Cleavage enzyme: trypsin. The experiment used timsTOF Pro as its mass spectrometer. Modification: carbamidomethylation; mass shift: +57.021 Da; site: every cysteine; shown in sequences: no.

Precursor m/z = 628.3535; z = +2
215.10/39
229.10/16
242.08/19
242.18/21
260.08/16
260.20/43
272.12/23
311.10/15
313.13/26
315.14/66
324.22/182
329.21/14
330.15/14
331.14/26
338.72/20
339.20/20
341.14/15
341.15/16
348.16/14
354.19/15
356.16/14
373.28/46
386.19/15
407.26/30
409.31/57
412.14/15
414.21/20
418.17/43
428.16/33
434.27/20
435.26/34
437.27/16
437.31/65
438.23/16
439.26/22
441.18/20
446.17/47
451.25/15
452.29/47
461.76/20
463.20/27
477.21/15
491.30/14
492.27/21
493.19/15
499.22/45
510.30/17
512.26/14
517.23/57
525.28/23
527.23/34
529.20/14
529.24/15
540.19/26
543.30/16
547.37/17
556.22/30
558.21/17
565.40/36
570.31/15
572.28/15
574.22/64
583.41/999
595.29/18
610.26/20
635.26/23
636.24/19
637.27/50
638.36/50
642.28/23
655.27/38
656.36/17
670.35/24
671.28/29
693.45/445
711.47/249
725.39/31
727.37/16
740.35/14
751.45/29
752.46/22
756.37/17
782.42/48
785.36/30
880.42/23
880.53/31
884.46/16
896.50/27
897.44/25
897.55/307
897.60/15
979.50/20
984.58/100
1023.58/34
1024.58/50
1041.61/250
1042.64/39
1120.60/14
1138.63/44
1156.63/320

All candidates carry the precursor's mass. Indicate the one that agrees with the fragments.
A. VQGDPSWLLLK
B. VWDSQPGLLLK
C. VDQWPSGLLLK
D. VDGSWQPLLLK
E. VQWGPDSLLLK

D, VDGSWQPLLLK.

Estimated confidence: 99%
Fragment matches: b2 215.10 | int DGS-H2O 242.08 | int DGS 260.08 | y2 260.20 | b3 272.12 | int GSW-H2O 313.13 | int PLL 324.22 | int GSW 331.14 | int QPL 339.20 | y3 373.28 | int PLLL 437.31 | int DGSW 446.17 | int QPLL 452.29 | int SWQP 499.22 | int WQPL 525.28 | b5-H2O 527.23 | y10-NH3²⁺ 570.31 | y5 583.41 | b6-H2O 655.27 | y6 711.47 | y7-NH3 880.53 | y7 897.55 | y8 984.58 | y9-H2O 1023.58 | y9-NH3 1024.58 | y9 1041.61 | y10-H2O 1138.63 | y10 1156.63